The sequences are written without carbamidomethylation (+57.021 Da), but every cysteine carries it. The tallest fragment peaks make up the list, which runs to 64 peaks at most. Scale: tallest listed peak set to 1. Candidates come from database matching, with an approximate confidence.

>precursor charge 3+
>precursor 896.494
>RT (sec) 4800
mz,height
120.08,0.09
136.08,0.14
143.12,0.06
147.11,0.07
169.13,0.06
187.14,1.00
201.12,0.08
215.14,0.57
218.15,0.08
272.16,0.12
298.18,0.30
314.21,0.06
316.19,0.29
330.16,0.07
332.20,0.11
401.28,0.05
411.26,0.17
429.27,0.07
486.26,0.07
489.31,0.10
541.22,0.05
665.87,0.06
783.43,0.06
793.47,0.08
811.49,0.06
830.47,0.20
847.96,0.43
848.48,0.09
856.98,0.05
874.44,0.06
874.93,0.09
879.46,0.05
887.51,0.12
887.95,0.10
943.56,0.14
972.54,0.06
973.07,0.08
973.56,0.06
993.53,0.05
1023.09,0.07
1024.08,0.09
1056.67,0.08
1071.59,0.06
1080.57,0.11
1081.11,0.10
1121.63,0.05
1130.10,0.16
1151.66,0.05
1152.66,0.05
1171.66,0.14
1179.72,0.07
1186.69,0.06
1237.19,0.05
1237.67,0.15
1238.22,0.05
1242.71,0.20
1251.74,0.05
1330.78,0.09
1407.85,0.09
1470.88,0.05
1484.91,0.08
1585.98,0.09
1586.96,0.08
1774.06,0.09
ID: TLTIVDTGIGMTK(+114.04)ADLINNLGTIAK
Reliability: 50%
Lower-ranked matches: TLTLVDTGIGMTK(+114.04)ADLINNLGTIAK (confidence 50%)
Labelled peaks, assuming the first:
  187.14 a2
  215.14 b2
  298.18 b3-H2O
  316.19 b3
  830.47 y8
  1242.71 y12
  411.26 b4-H2O
  1130.10 y21(2+)
  943.56 y9
  1171.66 y11
  272.16 internal TGI
  887.51 y16(2+)
  1080.57 y20(2+)
  489.31 y5
  201.12 y2-NH3
  1056.67 y10
  793.47 y14(2+)
  218.15 y2
  429.27 b4
  147.11 y1
  1023.09 y19(2+)
  972.54 y18(2+)
  1071.59 y20-H2O(2+)
  783.43 b8-H2O
  1186.69 y22(2+)
  314.21 y3-NH3
  1237.19 y23(2+)
  401.28 a4
  1121.63 y21-NH3(2+)

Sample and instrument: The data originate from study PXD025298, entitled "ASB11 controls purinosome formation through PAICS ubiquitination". Sample organism: Homo sapiens. Experimental condition: material: kidney cells; treatment: proteasome inhibitor MG132; dose: 1 mM; time: 16 hours; medium: SILAC DMEM with 10% dialyzed fetal bovine serum; extract: K-ε-GG ubiquitin remnant peptide enrichment; method: SILAC (heavy Arg10/Lys6 vs light), Orbitrap Elite; silac mix: ASB11 overexpression (heavy) vs empty vector (light). The protein sample was treated with trypsin for digestion. Fragmentation mode: HCD.